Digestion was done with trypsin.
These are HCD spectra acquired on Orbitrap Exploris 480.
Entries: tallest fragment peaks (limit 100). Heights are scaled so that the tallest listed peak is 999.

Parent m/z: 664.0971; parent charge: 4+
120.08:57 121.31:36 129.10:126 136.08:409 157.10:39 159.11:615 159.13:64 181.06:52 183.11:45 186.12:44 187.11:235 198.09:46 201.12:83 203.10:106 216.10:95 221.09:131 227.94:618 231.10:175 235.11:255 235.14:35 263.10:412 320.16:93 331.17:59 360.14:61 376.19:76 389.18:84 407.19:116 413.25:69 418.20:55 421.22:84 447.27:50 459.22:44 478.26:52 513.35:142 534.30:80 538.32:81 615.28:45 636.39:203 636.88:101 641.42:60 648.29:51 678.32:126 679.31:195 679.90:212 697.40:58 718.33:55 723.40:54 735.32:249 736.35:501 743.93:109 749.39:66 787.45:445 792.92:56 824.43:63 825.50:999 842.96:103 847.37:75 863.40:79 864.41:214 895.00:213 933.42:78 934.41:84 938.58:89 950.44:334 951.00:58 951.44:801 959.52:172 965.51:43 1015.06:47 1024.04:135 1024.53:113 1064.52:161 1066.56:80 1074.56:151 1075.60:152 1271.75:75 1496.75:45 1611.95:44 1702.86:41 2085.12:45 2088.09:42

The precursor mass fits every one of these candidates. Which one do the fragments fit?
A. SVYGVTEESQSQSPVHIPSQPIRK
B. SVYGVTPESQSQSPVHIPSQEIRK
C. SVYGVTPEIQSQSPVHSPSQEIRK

(A)
Totals of matched b and y ions: 18 for A, 4 for B and 4 for C.

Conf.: 0.98
Assigned peaks: 513.35 is y4 | 641.42 is y5 | 825.50 is y7 | 413.25 is y7²⁺ | 938.58 is y8 | 538.32 is y9²⁺ | 1271.75 is y11 | 636.39 is y11²⁺ | 679.90 is y12²⁺ | 743.93 is y13²⁺ | 787.45 is y14²⁺ | 895.00 is y16²⁺ | 959.52 is y17²⁺ | 1024.04 is y18²⁺ | 1074.56 is y19²⁺ | 187.11 is b2 | 407.19 is b4 | 736.35 is b7 | 129.10 is y1-H2O | 842.96 is y15-NH3²⁺ | 951.00 is y17-NH3²⁺ | 389.18 is b4-H2O | 718.33 is b7-H2O | 847.37 is b8-H2O | 934.41 is b9-H2O | 159.11 is a2 | 157.10 is int. GV | 183.11 is int. VT-H2O | 198.09 is int. SQ-H2O | 201.12 is int. VT | 203.10 is int. TE-CO | 216.10 is int. SQ | 221.09 is int. YG | 231.10 is int. TE | 320.16 is int. VYG | 360.14 is int. TEE | 447.27 is int. PVHI | 136.08 is immonium Y